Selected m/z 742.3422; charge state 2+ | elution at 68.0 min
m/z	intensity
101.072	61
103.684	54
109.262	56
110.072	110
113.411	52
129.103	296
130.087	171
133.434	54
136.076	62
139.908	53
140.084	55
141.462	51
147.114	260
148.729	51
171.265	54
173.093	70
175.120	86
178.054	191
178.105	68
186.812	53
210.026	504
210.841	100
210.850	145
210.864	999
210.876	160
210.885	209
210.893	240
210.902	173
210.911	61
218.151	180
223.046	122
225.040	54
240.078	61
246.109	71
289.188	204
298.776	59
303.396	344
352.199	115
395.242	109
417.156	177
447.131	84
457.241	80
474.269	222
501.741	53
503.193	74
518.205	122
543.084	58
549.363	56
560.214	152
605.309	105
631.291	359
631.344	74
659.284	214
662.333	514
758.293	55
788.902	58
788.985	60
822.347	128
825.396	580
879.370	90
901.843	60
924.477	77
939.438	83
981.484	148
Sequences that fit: {"ITHC(+47.98)GVYGMGQAAK": "90%"}
Monoisotopic mass: 1482.6595 Da | Error: +6.9 ppm | Matched intensity: 44% | Observed mass: 1482.670 Da | Residues whose order the peaks leave open: I1-H3, G10-Q11
Interpreted peaks: 101.07 imm(Q) | 110.07 imm(H) | 129.10 y1-H2O | 130.09 y1-NH3 | 136.08 imm(Y) | 147.11 y1 | 218.15 y2 | 289.19 y3 | 352.20 b3 | 447.13 int(THC(+47.98)G) | 457.24 y5-NH3 | 474.27 y5 | 503.19 b4 | 560.21 b5 | 605.31 y6 | 631.29 a6 | 659.28 b6 | 662.33 y7 | 822.35 b7 | 825.40 y8 | 879.37 b8 | 981.48 y10

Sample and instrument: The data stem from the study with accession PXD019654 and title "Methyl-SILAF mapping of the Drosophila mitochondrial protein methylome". The analysed material came from Drosophila melanogaster. Enzyme: trypsin. These are HCD spectra.